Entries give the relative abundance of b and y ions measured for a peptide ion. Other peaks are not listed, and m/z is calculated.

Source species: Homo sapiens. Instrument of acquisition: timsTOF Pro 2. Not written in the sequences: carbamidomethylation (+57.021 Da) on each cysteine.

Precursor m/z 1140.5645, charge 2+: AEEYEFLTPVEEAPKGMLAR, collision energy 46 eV
{246.156, 1.00} (y_2)
{493.193, 0.98} (b_4)
{547.302, 0.38} (y_5)
{622.235, 0.35} (b_5)
{769.304, 0.85} (b_6)
{772.450, 0.36} (y_7)
{843.487, 0.17} (y_8)
{882.388, 0.59} (b_7)
{983.436, 0.48} (b_8)
{1297.693, 0.45} (y_12)
{1398.741, 0.92} (y_13)
{1508.679, 0.88} (b_13)

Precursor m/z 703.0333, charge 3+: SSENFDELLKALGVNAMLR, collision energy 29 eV
{565.225, 0.37} (b_5)
{604.324, 0.39} (y_5)
{617.801, 1.00} (b_11^2+)
{702.854, 0.51} (b_13^2+)
{703.392, 0.59} (y_6)
{760.413, 0.47} (y_7)
{845.471, 0.48} (y_15^2+)
{902.493, 0.66} (y_16^2+)
{967.014, 0.51} (y_17^2+)

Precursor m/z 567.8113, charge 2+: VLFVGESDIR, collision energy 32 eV
{213.160, 0.42} (b_2)
{288.203, 0.39} (y_2)
{360.228, 0.34} (b_3)
{459.297, 0.18} (b_4)
{490.262, 0.29} (y_4)
{516.318, 0.11} (b_5)
{619.305, 0.34} (y_5)
{676.326, 1.00} (y_6)
{775.394, 0.90} (y_7)
{922.463, 0.40} (y_8)
{1035.547, 0.38} (y_9)

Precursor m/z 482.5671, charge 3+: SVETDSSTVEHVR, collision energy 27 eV
{206.127, 0.35} (y_3^2+)
{274.187, 0.33} (y_2)
{316.150, 0.24} (b_3)
{370.706, 0.13} (y_6^2+)
{411.246, 0.50} (y_3)
{414.222, 0.49} (y_7^2+)
{457.738, 0.52} (y_8^2+)
{515.252, 0.52} (y_9^2+)
{540.289, 0.43} (y_4)
{565.775, 1.00} (y_10^2+)
{630.297, 0.69} (y_11^2+)
{639.357, 0.44} (y_5)
{740.405, 0.29} (y_6)
{827.437, 0.83} (y_7)
{914.469, 0.28} (y_8)
{1029.496, 0.26} (y_9)
{1130.544, 0.18} (y_10)

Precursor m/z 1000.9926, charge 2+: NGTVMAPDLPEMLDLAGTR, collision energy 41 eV
{273.119, 0.58} (b_3)
{333.188, 0.20} (y_3)
{372.188, 0.18} (b_4)
{404.225, 0.80} (y_4)
{503.228, 0.37} (b_5)
{517.309, 0.62} (y_5)
{574.265, 1.00} (b_6)
{632.336, 0.39} (y_6)
{671.318, 0.33} (b_7)
{745.420, 0.18} (y_7)
{786.345, 0.17} (b_8)
{876.461, 0.41} (y_8)
{899.429, 0.41} (b_9)
{1102.556, 0.39} (y_10)
{1125.525, 0.39} (b_11)
{1215.640, 0.38} (y_11)
{1256.565, 0.28} (b_12)
{1427.720, 0.30} (y_13)
{1498.757, 0.42} (y_14)
{1629.797, 0.17} (y_15)

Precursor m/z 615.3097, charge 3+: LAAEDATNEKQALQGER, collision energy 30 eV
{245.124, 0.09} (y_4^2+)
{256.166, 0.05} (b_3)
{361.183, 0.03} (y_3)
{385.208, 0.06} (b_4)
{401.214, 0.08} (y_7^2+)
{465.262, 0.05} (y_8^2+)
{489.242, 0.05} (y_4)
{500.235, 0.06} (b_5)
{529.783, 0.08} (y_9^2+)
{571.272, 0.04} (b_6)
{586.283, 0.06} (b_11^2+)
{586.805, 0.06} (y_10^2+)
{602.326, 0.12} (y_5)
{621.802, 0.01} (b_12^2+)
{637.328, 0.09} (y_11^2+)
{672.320, 0.06} (b_7)
{672.847, 0.18} (y_12^2+)
{673.363, 0.17} (y_6)
{678.344, 0.05} (b_13^2+)
{730.360, 0.28} (y_13^2+)
{742.373, 0.08} (b_14^2+)
{786.363, 0.08} (b_8)
{794.882, 0.29} (y_14^2+)
{801.421, 0.13} (y_7)
{830.400, 1.00} (y_15^2+)
{835.405, 0.06} (b_16^2+)
{865.919, 0.53} (y_16^2+)
{915.405, 0.04} (b_9)
{929.516, 0.06} (y_8)
{1043.500, 0.04} (b_10)
{1058.559, 0.02} (y_9)
{1171.559, 0.03} (b_11)
{1172.602, 0.07} (y_10)
{1242.596, 0.04} (b_12)
{1273.650, 0.06} (y_11)
{1344.687, 0.01} (y_12)

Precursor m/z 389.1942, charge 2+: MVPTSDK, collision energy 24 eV
{231.116, 0.27} (b_2)
{262.140, 0.21} (y_2)
{349.172, 0.39} (y_3)
{450.219, 0.60} (y_4)
{547.272, 1.00} (y_5)
{646.341, 0.27} (y_6)

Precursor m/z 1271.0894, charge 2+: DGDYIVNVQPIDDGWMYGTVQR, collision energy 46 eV
{451.146, 0.49} (b_4)
{560.315, 0.41} (y_5)
{564.230, 0.66} (b_5)
{663.298, 0.58} (b_6)
{723.378, 0.53} (y_6)
{777.341, 0.12} (b_7)
{854.419, 0.87} (y_7)
{876.410, 0.37} (b_8)
{1004.468, 1.00} (b_9)
{1097.520, 0.30} (y_9)
{1212.547, 0.24} (y_10)
{1329.632, 0.67} (b_12)
{1537.710, 0.23} (y_13)